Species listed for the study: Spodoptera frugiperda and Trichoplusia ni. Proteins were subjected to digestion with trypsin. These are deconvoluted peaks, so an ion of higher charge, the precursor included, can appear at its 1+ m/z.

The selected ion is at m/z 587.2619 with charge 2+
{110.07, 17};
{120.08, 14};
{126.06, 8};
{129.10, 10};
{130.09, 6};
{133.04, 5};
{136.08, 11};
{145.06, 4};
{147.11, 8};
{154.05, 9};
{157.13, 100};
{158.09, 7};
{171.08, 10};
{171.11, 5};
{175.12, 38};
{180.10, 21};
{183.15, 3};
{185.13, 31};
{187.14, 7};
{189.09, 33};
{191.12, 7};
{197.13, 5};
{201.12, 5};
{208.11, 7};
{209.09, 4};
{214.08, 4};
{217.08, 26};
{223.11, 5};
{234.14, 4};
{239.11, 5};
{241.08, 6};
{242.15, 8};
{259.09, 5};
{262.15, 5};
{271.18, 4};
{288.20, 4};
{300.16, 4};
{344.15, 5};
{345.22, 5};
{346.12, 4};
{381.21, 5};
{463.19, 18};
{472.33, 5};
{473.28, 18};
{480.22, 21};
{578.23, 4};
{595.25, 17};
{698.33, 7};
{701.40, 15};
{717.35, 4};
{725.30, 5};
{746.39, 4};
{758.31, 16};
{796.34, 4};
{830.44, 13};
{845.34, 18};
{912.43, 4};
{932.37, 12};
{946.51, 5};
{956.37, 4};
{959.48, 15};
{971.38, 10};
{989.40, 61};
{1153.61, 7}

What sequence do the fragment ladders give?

The precursor at m/z 587.2619 with charge 2+ has a neutral mass of 1172.509 Da.

y fragments, read from the C-terminus, starting with one water and one proton (19.018):
y1 175.12: +156.10 = R
y2 262.15: +87.03 = S
y? 480.22: +218.07 = possibly A + M(+15.99), or M + S
y? 595.25: +115.03 = D
y? 758.31: +163.06 = Y
y? 845.34: +87.03 = S
y? 932.37: +87.03 = S
y? 989.40: +57.03 = G
Last y -> MH+ (whole peptide): 184.12 = possibly A + L/I

b series | from N-terminus | start H+ (1.007):
b2 185.13: +184.12 = possibly A + L/I
b3 242.15: +57.02 = G

So far the sequence reads [184.12 Da]GSSYD[218.07 Da]SR, with masses in place of the unread parts.

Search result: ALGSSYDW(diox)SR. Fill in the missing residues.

The gap of 184.12 is AL, calculated 184.121.
The gap of 218.07 is W(diox), calculated 218.069.
The peptide's calculated mass is 1172.510 Da.

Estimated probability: 90%
Assigned peaks: imm. Y (136.08) | internal GS (145.06) | a2 (157.13) | y1-NH3 (158.09) | internal LG (171.11) | y1 (175.12) | b2 (185.13) | b3 (242.15) | y2 (262.15) | y3-NH3 (463.19) | y3 (480.22) | y4 (595.25) | y5 (758.31) | y6 (845.34) | y7 (932.37) | y8-H2O (971.38) | y8 (989.40)